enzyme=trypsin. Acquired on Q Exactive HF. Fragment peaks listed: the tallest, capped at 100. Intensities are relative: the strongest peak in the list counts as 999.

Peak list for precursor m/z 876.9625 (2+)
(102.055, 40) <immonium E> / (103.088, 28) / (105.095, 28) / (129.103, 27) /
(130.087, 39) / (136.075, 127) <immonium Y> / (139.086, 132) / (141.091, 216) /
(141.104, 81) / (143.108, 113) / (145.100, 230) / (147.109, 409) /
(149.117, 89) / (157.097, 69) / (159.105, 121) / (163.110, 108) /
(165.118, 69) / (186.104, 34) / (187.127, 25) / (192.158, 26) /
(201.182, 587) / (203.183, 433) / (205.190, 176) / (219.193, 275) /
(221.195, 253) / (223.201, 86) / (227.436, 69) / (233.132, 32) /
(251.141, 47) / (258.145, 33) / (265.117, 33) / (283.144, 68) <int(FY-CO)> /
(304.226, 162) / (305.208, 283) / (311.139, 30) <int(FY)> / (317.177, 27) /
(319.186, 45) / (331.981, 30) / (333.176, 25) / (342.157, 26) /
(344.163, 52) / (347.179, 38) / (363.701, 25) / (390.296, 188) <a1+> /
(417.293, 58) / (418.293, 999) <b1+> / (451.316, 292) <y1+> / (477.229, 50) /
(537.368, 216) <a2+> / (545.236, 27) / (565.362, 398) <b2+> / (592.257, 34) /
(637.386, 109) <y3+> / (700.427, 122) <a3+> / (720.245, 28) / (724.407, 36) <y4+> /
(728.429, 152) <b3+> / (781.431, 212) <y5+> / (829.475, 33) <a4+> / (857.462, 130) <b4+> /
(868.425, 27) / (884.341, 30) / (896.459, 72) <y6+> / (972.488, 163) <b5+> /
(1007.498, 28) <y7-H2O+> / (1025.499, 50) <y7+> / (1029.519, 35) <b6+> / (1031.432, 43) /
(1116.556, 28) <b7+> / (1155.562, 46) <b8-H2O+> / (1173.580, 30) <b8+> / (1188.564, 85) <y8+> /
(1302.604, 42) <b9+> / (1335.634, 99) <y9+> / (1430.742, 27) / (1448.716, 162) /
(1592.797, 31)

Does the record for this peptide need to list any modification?
Yes, modified as follows: an iTRAQ 8-plex tag on the N-terminus and an iTRAQ 8-plex tag on K10.

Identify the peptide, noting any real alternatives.
[+304.2054]-LFYEDGSGEK[+304.2054] - confident

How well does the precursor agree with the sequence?
The theoretical value, m/z 876.9668, yields a relative error of -5.0 ppm.

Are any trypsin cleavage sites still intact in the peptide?
Missed sites: 0.

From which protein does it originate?
Sema domain-containing protein (A0A8C2RQR4), residues 132 to 141 (not unique: other genes encoding it, 2).

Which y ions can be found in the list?
y1, y3, y4, y5, y6, y7, y8 and y9.